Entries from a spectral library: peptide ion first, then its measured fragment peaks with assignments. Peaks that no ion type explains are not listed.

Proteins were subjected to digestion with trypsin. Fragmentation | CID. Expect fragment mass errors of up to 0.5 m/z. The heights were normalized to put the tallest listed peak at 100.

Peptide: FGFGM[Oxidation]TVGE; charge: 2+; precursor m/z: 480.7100
205.0 <55%> [y2 or b2]
405.2 <75%> [y4]
406.1 <11%> [y4 M+1]
471.7 <100%> [prec-H2O++]
556.2 <60%> [b5]
557.2 <15%> [b5 M+1]
657.2 <8%> [b6]
756.3 <79%> [y7]
757.3 <13%> [y7 M+1]
813.3 <10%> [y8 or b8]
Reliability: secure, 98%

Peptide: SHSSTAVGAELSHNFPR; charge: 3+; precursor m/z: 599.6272
225.0 <9%> [b2]
272.2 <4%> [y2]
533.3 <9%> [y4]
564.3 <26%> [y10++ or b12++]
593.7 <33%> [prec-H2O+++]
670.3 <10%> [y5 or b7]
743.6 <29%> [y14++]
757.3 <7%> [y6]
778.4 <9%> [y15-NH3++ or y15-H2O++]
787.0 <100%> [y15++]
Reliability: secure, 99%

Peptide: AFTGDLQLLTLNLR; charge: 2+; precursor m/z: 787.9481
402.1 <24%> [y3]
515.2 <28%> [y4]
616.3 <65%> [y5]
617.3 <33%> [y5 M+1]
678.9 <28%> [y12++]
716.3 <36%> [b7-NH3]
729.5 <46%> [y6]
730.4 <20%> [y6 M+1]
752.4 <36%> [y13++]
779.0 <100%> [prec-H2O++]
829.4 <17%> [b8-NH3]
842.4 <24%> [y7]
846.5 <29%> [b8]
959.5 <55%> [b9]
960.5 <23%> [b9 M+1]
970.6 <43%> [y8]
971.5 <25%> [y8 M+1]
1155.7 <18%> [b11-H2O]
Reliability: secure, 99%